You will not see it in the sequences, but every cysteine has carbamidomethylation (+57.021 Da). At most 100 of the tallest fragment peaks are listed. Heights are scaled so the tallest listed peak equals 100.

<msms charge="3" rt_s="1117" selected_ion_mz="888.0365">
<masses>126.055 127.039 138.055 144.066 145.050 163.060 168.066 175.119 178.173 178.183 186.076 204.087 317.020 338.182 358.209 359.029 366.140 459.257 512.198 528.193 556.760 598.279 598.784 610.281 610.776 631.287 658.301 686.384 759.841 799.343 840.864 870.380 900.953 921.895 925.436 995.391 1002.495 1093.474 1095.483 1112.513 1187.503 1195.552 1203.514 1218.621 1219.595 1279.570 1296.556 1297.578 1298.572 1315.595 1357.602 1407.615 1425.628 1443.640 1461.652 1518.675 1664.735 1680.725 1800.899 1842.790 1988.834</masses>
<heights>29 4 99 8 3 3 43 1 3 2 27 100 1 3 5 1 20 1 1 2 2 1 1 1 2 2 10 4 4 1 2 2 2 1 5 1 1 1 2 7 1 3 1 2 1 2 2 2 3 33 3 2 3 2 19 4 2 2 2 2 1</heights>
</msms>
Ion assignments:
  175.12 y1
  338.18 y2
  799.34 y6
  870.38 y7
  138.06 HexNAc fragment
  144.07 HexNAc fragment
  168.07 HexNAc-2H2O
  186.08 HexNAc-H2O
  204.09 HexNAc
  366.14 HexHexNAc
  512.20 HexHexNAcFuc
  528.19 Hex2HexNAc
  556.76 Y0²⁺
  658.30 Y1²⁺
  759.84 Y2²⁺
  840.86 Y3²⁺
  921.90 Y4²⁺
  1112.51 Y0
  1315.60 Y1
  1461.65 Y1+Fuc
  1518.68 Y2
  1664.74 Y2+Fuc
  1680.73 Y3
  1842.79 Y4
Candidate: KNASNMEYR carrying about 1550 Da of N-glycan of unsettled composition
Probability correct: 90%
Not ruled out: none close
Neutral mass: 2661.088 Da

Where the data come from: Proteolysis was carried out with trypsin. Precursors were fragmented using HCD; instrument: Orbitrap Fusion Lumos.